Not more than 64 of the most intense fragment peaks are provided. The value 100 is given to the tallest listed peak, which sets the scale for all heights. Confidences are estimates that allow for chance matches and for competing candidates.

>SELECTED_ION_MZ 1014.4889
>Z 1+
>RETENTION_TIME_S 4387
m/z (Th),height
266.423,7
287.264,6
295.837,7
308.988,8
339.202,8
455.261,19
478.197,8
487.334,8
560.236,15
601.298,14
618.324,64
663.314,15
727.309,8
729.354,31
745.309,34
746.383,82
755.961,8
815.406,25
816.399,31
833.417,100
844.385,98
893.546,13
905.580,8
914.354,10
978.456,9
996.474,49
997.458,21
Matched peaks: 455.261 b5 | 560.236 y4 | 601.298 b6-NH3 | 618.324 b6 | 727.309 y6-H2O | 729.354 b7-NH3 | 745.309 y6 | 746.383 b7 | 815.406 b8-H2O | 833.417 b8 | 844.385 y7 | 996.474 p-H2O | 997.458 p-NH3
Proposed peptide: AVVGQYQSY - very high, 99%
Molecular formula: C46H67N11O15; Calculated monoisotopic mass: 1013.4818 Da; Intensity explained: 79%; Backbone bonds with an ion: 6 of 8; Source protein: GDH/6PGL endoplasmic bifunctional protein (H6PD, O95479); Position in protein: 308-316; Order not shown by the fragments: A1-V2, G4-Q5

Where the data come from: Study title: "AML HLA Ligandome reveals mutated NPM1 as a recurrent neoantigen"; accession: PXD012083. Sample species: Homo sapiens. Sample conditions: material: peripheral blood mononuclear cells; clinical group: acute myeloid leukemia; extract: HLA-bound peptides (immunoprecipitation). No protease digestion was performed before the peptides were measured. Fragmentation = CID.